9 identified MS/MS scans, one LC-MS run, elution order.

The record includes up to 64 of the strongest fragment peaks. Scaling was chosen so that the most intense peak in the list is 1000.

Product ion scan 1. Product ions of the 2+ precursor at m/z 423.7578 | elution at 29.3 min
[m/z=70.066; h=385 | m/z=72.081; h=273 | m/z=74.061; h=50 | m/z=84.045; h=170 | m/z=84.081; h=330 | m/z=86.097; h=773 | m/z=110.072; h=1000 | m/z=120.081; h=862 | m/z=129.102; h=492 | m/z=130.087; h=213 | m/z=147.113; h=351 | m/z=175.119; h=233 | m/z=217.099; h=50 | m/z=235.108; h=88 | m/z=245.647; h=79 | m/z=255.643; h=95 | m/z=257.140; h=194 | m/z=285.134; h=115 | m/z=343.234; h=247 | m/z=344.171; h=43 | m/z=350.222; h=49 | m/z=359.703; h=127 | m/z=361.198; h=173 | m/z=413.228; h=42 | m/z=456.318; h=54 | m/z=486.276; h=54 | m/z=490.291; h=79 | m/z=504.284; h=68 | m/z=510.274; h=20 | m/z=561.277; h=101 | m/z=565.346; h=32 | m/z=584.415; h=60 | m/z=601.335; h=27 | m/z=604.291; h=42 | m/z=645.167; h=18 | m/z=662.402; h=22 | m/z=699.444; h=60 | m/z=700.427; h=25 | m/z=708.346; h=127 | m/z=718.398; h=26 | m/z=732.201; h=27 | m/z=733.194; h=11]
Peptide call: FDKLPVK
Probability: 99%
Also possible: none in contention
Modifications: none | Calculated mass: 845.5011 Da | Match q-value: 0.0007 | Protein: AT-rich interactive domain-containing protein 1A (Arid1a, A2BH40) | Organism: Mus musculus | Order taken from the database: none
Labelled peaks: 120.081 -> imm. F, 86.097 -> imm. L/I, 129.102 -> y1-H2O, 70.066 -> imm. P, 147.113 -> y1, 84.081 -> imm. K-NH3, 72.081 -> imm. V, 343.234 -> y3, 130.087 -> y1-NH3, 235.108 -> a2, 504.284 -> b4, 699.444 -> y6, 584.415 -> y5, 486.276 -> b4-H2O, 456.318 -> y4, 350.222 -> y6++, 601.335 -> b5

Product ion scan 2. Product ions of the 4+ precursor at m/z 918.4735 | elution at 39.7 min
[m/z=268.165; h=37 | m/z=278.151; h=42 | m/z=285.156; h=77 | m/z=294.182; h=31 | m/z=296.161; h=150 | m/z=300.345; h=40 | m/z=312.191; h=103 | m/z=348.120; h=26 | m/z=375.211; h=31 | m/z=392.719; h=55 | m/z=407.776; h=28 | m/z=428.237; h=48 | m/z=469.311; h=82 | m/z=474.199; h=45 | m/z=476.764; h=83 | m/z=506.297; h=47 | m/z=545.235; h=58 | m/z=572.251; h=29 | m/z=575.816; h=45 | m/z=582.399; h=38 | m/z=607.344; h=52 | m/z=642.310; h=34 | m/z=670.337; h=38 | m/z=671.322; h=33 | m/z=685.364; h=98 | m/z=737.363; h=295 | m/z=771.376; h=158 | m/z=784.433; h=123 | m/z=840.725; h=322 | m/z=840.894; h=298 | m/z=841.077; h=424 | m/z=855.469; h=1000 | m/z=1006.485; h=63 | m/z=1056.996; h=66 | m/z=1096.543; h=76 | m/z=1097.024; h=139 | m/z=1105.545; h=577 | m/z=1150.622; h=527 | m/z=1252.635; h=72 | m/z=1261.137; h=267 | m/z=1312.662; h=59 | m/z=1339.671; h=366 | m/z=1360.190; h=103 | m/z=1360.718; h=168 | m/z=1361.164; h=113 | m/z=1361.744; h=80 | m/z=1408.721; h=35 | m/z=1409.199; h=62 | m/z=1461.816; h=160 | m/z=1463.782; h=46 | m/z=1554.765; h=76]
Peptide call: LRGTQEVAPPTPLTPTSHTANTSPRPVSGMERER
Probability: 90%
Also possible: none in contention
Modifications: none | Calculated mass: 3669.8645 Da | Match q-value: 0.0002 | Protein: Casein kinase I isoform delta (Csnk1d, Q9DC28) | Organism: Mus musculus | Order taken from the database: L1-E6, P10-T11, P12-T14, H18-R34
Labelled peaks: 855.469 -> b8, 1105.545 -> y20++, 1150.622 -> b11, 841.077 -> y23+++, 737.363 -> y20+++, 1261.137 -> y23++, 1461.816 -> b14, 296.161 -> internal PPT, 1097.024 -> y20-NH3++, 784.433 -> b7, 312.191 -> internal TPL, 1360.190 -> y25++, 685.364 -> b6, 476.764 -> b9++, 1096.543 -> y20-H2O++, 1252.635 -> y23-NH3++, 1056.996 -> y19++, 1006.485 -> y18++, 392.719 -> b7++, 607.344 -> internal PPTPLT, 428.237 -> b8++, 506.297 -> internal PPTPL, 575.816 -> b11++, 278.151 -> internal PPT-H2O, 268.165 -> internal VAP, 1408.721 -> y26++, 642.310 -> y17+++, 671.322 -> y18+++, 294.182 -> internal TPL-H2O

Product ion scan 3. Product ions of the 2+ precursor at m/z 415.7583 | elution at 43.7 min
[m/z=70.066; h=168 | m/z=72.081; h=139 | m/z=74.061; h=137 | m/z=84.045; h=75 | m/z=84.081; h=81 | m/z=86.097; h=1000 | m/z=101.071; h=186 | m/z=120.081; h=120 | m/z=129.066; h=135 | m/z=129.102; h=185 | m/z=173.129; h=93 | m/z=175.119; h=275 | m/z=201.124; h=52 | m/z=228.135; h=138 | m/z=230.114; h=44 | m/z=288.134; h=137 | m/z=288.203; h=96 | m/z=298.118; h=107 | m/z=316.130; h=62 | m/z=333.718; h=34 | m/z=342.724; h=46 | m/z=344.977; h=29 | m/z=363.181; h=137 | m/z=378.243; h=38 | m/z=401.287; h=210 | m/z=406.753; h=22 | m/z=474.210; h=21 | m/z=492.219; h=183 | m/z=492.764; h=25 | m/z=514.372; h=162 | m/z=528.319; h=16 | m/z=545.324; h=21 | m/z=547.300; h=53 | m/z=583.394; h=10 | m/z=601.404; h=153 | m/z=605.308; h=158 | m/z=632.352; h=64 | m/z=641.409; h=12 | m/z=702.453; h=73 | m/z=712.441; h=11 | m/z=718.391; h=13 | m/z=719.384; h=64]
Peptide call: AGTSLILR
Probability: 99%
Also possible: none in contention
Modifications: none | Calculated mass: 829.5022 Da | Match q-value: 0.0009 | Protein: Uncharacterized protein (Gm10188, Q3V432) | Organism: Mus musculus | Order taken from the database: A1-G2
Labelled peaks: 86.097 -> imm. L/I, 175.119 -> y1, 401.287 -> y3, 101.071 -> a2, 514.372 -> y4, 601.404 -> y5, 74.061 -> imm. T, 129.066 -> b2, 288.203 -> y2, 173.129 -> internal SL-CO, 702.453 -> y6, 201.124 -> internal SL, 342.724 -> y6-H2O++, 230.114 -> b3, 406.753 -> p-H2O++, 583.394 -> y5-H2O

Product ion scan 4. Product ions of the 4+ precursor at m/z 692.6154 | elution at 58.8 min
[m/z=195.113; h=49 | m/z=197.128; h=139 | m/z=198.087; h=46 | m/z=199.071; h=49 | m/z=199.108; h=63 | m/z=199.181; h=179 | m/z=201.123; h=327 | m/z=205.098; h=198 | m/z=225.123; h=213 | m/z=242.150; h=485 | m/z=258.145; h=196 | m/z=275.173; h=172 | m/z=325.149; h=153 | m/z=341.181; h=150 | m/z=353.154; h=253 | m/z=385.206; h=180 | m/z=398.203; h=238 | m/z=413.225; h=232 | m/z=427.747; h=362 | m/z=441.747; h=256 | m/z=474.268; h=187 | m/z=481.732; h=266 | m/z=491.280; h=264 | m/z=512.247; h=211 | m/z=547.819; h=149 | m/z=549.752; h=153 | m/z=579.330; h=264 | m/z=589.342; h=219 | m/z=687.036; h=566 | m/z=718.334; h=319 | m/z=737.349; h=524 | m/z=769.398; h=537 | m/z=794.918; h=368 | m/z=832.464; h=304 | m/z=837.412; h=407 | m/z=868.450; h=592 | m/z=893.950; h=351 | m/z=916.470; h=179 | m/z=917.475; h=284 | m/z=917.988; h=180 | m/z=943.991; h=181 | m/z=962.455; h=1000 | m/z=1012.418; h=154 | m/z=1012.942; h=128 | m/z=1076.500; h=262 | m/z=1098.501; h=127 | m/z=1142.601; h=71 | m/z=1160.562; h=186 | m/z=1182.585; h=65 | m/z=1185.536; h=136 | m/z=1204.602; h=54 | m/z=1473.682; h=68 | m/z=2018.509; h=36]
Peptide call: LQFKDHIVLTVGPDKNPFDEAQQK
Probability: 99%
Also possible: none in contention
Modifications: none | Calculated mass: 2766.4341 Da | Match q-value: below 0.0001 | Protein: Ribosomal oxygenase 2 (Riox2, Q8CD15) | Organism: Mus musculus | Order taken from the database: L1-Q2, F3-H6, T10-V11, G12-D14, P17-F18, D19-E20, A21-Q22, Q23-K24
Labelled peaks: 962.455 -> y8, 769.398 -> b6, 737.349 -> y13++, 242.150 -> b2, 837.412 -> y15++, 893.950 -> y16++, 201.123 -> internal TV, 718.334 -> y6, 481.732 -> y8++, 491.280 -> b8++, 1076.500 -> y9, 441.747 -> b7++, 398.203 -> internal GPDK, 589.342 -> b10-H2O++, 225.123 -> b2-NH3, 258.145 -> y2-NH3, 474.268 -> y4, 385.206 -> b6++, 275.173 -> y2, 341.181 -> internal PDK, 547.819 -> b9++, 1473.682 -> y13, 1204.602 -> y10

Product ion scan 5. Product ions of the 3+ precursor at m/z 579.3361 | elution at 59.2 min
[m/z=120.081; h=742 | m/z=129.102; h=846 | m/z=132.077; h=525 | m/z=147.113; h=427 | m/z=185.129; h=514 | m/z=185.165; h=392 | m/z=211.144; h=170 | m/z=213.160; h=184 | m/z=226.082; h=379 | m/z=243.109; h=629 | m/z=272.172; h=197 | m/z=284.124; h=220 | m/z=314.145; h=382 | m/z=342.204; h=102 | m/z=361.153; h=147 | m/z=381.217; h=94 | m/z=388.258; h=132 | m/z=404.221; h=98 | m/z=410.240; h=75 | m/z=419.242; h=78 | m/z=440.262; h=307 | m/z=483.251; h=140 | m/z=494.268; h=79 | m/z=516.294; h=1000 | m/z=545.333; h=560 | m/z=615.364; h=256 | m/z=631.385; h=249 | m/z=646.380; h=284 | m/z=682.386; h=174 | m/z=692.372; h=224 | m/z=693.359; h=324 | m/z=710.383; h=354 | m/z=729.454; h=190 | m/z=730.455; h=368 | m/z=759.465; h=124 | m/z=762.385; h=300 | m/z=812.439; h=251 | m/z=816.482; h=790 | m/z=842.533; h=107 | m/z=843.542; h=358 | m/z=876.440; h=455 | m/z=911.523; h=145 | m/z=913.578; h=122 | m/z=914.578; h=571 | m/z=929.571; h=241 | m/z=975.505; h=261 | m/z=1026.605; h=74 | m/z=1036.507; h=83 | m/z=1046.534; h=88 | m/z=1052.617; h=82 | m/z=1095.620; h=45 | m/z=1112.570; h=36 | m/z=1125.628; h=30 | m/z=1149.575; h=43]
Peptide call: QKGLPDAPLGLTPSLTK
Probability: 90%
Also possible: none in contention
Modifications: none | Calculated mass: 1734.9880 Da | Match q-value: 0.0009 | Protein: Protein Wiz (Wiz, O88286) | Organism: Mus musculus | Order taken from the database: Q1-A7, P13-T16
Labelled peaks: 129.102 -> y1-H2O, 816.482 -> y8, 120.081 -> b2-H2O++, 545.333 -> y5, 147.113 -> y1, 710.383 -> b7, 693.359 -> b7-NH3, 646.380 -> y6, 929.571 -> y9, 692.372 -> b7-H2O, 284.124 -> internal PDA, 682.386 -> a7, 759.465 -> y7, 404.221 -> b8++, 410.240 -> b4-NH3, 1026.605 -> y10
Probable second peptide in the scan: NQALVELLQK [z=2] - 243.109 -> b2, 314.145 -> b3, 388.258 -> y3, 729.454 -> y6, 842.533 -> y7, 913.578 -> y8

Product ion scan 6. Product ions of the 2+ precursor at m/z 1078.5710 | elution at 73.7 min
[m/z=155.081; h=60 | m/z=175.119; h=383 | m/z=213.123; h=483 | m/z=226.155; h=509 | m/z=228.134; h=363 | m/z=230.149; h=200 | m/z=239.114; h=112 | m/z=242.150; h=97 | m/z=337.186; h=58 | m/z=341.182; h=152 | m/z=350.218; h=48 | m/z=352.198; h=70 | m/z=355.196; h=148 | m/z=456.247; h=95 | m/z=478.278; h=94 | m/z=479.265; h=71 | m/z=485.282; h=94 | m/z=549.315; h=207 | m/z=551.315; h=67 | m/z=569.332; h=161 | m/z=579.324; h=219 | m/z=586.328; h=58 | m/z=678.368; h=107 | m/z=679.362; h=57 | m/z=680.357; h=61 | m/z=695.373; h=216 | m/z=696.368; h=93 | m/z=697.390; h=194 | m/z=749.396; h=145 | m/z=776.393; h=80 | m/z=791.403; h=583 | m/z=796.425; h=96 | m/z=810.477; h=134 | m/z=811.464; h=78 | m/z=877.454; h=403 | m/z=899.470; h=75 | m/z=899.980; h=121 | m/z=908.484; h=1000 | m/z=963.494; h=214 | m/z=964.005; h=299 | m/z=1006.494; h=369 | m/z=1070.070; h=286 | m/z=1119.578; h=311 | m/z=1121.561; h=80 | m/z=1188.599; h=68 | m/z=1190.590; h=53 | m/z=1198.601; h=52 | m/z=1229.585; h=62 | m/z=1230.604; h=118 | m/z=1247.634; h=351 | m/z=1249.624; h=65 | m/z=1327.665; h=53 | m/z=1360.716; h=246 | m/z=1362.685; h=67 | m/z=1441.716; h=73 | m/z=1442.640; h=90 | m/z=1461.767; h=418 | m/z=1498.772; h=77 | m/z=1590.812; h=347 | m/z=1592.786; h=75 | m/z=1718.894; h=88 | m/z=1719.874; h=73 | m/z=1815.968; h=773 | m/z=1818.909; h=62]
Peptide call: (ac)-AVQPKETLQLEGAAEAGFVR
Probability: 99%
Also possible: none in contention
Modifications: acetylation on the N-terminus | Calculated mass: 2155.1273 Da | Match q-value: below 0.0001 | Protein: DNA mismatch repair protein Msh2 (Msh2, P43247) | Organism: Mus musculus | Order taken from the database: A1-V2, G12-A13, A14-E15, G17-V19
Labelled peaks: 908.484 -> y17++, 1815.968 -> y17, 226.155 -> internal PK, 213.123 -> b2, 1461.767 -> y14, 877.454 -> y9, 175.119 -> y1, 1006.494 -> y10, 228.134 -> internal VQ, 1247.634 -> y12, 1590.812 -> y15, 1119.578 -> y11, 964.005 -> y18-NH3++, 1360.716 -> y13, 695.373 -> b6, 549.315 -> y5, 697.390 -> internal PKETLQ, 569.332 -> internal PKETL, 341.182 -> b3, 355.196 -> internal PKE, 749.396 -> y7, 899.980 -> y17-NH3++, 1230.604 -> y12-NH3, 242.150 -> internal LQ, 796.425 -> b7, 456.247 -> internal PKET, 478.278 -> y4, 1718.894 -> y16, 899.470 -> y17-H2O++, 337.186 -> internal PKE-H2O

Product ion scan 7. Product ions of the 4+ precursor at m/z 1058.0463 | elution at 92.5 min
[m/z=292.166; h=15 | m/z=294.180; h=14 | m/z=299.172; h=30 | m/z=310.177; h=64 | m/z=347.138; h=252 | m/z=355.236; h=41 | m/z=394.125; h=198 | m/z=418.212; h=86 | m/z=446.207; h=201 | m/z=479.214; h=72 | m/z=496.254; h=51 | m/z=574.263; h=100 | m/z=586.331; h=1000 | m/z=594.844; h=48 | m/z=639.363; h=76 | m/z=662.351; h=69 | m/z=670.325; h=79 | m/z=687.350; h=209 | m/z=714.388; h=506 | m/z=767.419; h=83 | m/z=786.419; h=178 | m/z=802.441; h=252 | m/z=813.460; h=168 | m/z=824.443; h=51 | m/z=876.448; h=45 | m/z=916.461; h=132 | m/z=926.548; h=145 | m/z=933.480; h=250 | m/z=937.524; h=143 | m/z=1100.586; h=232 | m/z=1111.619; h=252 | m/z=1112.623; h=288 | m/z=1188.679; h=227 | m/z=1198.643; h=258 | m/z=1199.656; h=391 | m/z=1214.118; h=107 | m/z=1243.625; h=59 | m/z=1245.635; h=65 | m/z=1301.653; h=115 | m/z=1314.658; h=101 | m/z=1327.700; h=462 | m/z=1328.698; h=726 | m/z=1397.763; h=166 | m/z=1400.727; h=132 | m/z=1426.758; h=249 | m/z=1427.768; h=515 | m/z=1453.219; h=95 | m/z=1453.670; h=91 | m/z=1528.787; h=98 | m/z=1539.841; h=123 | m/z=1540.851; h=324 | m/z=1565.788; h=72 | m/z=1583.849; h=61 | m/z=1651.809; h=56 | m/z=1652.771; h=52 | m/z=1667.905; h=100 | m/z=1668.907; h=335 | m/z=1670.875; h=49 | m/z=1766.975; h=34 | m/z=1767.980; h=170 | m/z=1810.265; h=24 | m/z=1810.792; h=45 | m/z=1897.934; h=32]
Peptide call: ALVAFHQGIYPELYSILESHSFESANHPLLQQLWYK
Probability: 90%
Also possible: none in contention
Modifications: none | Calculated mass: 4228.1422 Da | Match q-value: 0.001 | Protein: Homeobox protein SIX4 (Six4, Q61321) | Organism: Mus musculus | Order taken from the database: A1-A4, F5-H6, P11-Y14, S15-I16, L17-H27, P28-L33, Y35-K36
Labelled peaks: 586.331 -> y9-NH3++, 1100.586 -> b10, 1188.679 -> y9, 937.524 -> b9, 1214.118 -> y20++, 767.419 -> b7, 639.363 -> b6, 310.177 -> y2, 1243.625 -> b22-NH3++, 824.443 -> b8, 496.254 -> y3, 594.844 -> y9++, 876.448 -> y22+++, 355.236 -> b4, 299.172 -> internal QGI, 292.166 -> y2-H2O

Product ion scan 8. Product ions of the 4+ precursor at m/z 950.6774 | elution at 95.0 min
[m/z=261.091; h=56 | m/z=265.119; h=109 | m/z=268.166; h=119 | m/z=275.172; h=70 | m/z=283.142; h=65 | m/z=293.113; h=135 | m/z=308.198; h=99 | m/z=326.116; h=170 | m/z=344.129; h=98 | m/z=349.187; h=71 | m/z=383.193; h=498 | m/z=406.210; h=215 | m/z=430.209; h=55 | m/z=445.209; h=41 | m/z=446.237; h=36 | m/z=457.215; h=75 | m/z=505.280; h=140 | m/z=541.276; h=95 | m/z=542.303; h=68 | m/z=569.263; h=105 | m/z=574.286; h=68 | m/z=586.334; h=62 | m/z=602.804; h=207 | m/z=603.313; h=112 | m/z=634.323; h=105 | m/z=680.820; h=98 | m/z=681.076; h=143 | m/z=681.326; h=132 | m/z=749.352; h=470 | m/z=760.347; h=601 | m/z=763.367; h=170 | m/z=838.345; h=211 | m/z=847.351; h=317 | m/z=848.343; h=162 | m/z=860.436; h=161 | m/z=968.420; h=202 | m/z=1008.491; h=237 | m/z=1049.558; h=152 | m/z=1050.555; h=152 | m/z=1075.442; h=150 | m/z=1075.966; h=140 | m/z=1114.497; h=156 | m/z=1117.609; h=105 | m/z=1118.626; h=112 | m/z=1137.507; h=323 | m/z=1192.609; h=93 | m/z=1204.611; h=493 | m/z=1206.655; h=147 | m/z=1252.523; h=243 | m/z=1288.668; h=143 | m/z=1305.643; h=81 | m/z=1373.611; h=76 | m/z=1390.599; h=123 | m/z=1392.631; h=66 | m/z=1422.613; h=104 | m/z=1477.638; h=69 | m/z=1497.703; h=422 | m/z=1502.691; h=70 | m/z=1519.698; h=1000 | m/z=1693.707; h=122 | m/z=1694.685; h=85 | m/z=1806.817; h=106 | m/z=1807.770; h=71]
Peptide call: LAMEQEQMGKDESSEIEMTIPGLDWGMEEVMQK
Probability: 90%
Also possible: none in contention
Modifications: none | Calculated mass: 3798.6807 Da | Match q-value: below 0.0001 | Protein: pre-mRNA 3' end processing protein WDR33 (Wdr33, Q8K4P0) | Organism: Mus musculus | Order taken from the database: L1-E4, Q5-E12, S14-E15, M18-I20, G22-L23, W25-M27, Q32-K33
Labelled peaks: 1519.698 -> y13, 760.347 -> y13++, 383.193 -> internal PGLD, 1137.507 -> y9, 847.351 -> b15++, 1252.523 -> y10, 406.210 -> y3, 838.345 -> b15-H2O++, 968.420 -> b17++, 763.367 -> y6, 1075.442 -> b19-H2O++, 505.280 -> y4, 1075.966 -> b19-NH3++, 1390.599 -> b12, 1693.707 -> b15, 268.166 -> internal IPG, 1806.817 -> b16, 634.323 -> y5, 569.263 -> y9++, 1422.613 -> y12, 275.172 -> y2, 1502.691 -> y13-NH3, 1477.638 -> b13, 261.091 -> internal ME, 445.209 -> b4

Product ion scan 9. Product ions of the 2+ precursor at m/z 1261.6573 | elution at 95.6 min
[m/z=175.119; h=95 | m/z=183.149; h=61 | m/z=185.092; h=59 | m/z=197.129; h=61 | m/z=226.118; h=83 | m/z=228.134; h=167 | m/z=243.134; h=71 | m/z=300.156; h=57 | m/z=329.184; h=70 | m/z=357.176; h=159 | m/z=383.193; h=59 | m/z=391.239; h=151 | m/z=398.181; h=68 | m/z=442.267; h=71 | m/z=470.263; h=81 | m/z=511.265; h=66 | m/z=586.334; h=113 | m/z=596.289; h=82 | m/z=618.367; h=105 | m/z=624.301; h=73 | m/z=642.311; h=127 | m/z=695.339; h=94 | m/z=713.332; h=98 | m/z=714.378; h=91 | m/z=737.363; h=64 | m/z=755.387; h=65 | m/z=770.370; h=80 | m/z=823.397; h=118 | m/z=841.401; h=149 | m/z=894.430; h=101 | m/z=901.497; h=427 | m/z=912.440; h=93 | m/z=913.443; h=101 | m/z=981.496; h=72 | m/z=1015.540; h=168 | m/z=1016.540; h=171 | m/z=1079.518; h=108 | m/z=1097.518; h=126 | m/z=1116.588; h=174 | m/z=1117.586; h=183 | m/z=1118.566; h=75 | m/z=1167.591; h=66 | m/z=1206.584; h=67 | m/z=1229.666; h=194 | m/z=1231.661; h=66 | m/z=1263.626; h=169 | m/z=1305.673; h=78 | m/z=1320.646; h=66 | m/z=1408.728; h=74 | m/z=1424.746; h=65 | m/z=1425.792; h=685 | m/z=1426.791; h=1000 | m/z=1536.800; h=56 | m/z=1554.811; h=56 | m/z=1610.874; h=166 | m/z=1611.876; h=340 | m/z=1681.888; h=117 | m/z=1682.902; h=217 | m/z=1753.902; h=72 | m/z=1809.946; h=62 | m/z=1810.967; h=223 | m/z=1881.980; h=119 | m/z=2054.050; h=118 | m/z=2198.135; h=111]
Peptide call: GGLELGDAGAAGQPVLTNPWNIMIK
Probability: 99%
Also possible: none in contention
Modifications: none | Calculated mass: 2521.2999 Da | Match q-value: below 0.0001 | Protein: Deoxynucleotidyltransferase terminal-interacting protein 1 (Dnttip1, Q99LB0) | Organism: Mus musculus | Order taken from the database: G1-L3, G6-D7, G12-Q13, P14-V15, P19-W20, N21-I22, M23-K25
Labelled peaks: 1426.791 -> y12 M+1, 1425.792 -> y12, 901.497 -> y7, 1682.902 -> y15 M+1, 1229.666 -> y10, 1117.586 -> y9 M+1, 1116.588 -> y9, 1016.540 -> y8 M+1, 1015.540 -> y8, 228.134 -> b3, 1610.874 -> y14, 357.176 -> b4, 391.239 -> y3, 841.401 -> b10, 642.311 -> b7, 1097.518 -> b13, 823.397 -> b10-H2O, 1681.888 -> y15, 1079.518 -> b13-H2O, 618.367 -> y5, 913.443 -> b11 M+1, 894.430 -> b11-H2O, 695.339 -> b8-H2O, 912.440 -> b11, 226.118 -> internal QP, 470.263 -> b5, 770.370 -> b9, 624.301 -> b7-H2O, 243.134 -> internal LE, 442.267 -> a5, 329.184 -> a4, 398.181 -> internal NPW, 511.265 -> internal PWNI, 755.387 -> internal PWNIMI, 1809.946 -> y17, 197.129 -> internal PV, 300.156 -> internal GLE, 1536.800 -> y13-NH3

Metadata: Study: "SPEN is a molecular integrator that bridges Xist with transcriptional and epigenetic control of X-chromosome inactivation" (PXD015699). Species sampled: Mus musculus. Conditions of this sample: material: nuclear extract; extract: GFP-trap immunoprecipitate. The peptides come from proteins digested with trypsin. MS/MS on Q Exactive HF-X, fragmentation by HCD.